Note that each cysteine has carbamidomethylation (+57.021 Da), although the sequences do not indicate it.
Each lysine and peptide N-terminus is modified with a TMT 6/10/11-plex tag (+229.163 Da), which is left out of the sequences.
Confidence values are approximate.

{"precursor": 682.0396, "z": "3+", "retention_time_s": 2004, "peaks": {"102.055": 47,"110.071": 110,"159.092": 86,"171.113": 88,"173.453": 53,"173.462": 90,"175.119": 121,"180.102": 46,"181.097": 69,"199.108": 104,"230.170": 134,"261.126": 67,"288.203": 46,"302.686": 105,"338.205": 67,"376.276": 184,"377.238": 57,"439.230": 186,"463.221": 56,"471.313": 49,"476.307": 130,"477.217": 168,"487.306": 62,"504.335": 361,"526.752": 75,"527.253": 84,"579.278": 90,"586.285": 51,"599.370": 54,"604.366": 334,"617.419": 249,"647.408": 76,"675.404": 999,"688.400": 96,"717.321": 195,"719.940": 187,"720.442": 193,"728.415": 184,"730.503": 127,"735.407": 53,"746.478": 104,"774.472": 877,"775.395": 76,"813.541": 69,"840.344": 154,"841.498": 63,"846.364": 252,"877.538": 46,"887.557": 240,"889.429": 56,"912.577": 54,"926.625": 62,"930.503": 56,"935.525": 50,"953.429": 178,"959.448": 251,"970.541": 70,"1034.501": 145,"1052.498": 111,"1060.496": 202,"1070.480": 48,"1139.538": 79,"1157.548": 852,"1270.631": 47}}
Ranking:
#1 FVQAVIPTIEYDYTR, 99%
PTMs: only the fixed ones
Formula: C93[13C]4H147N20[15N]O27
Monoisotopic mass: 2043.0880 Da
Precursor error: +4.4 ppm
Matched intensity: 57%
Cleavages seen: 12 of 14
From protein: Ubiquitin-like-conjugating enzyme ATG3 (ATG3, Q9NT62)
Measured neutral mass: 2043.097 Da
Residues the ladder does not order: Y11-D12, Y13-T14
Assigned peaks:
- 102.055: immonium E
- 171.113: int. AV
- 175.119: y1
- 181.097: int. PT-18
- 199.108: int. PT
- 230.170: intact tag
- 377.238: b1
- 439.230: y3
- 476.307: b2
- 579.278: y9^2
- 604.366: b3
- 647.408: a4
- 675.404: b4
- 717.321: y5
- 746.478: a5
- 774.472: b5
- 846.364: y6
- 887.557: b6
- 959.448: y7
- 1060.496: y8
- 1139.538: y9-18
- 1157.548: y9
- 1270.631: y10

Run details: The sample was taken from Homo sapiens. Recorded for this sample: material: sperm from semen; clinical group: normal. Proteolytic enzyme: trypsin. The measurements used Orbitrap Fusion as the mass spectrometer and HCD for fragmentation.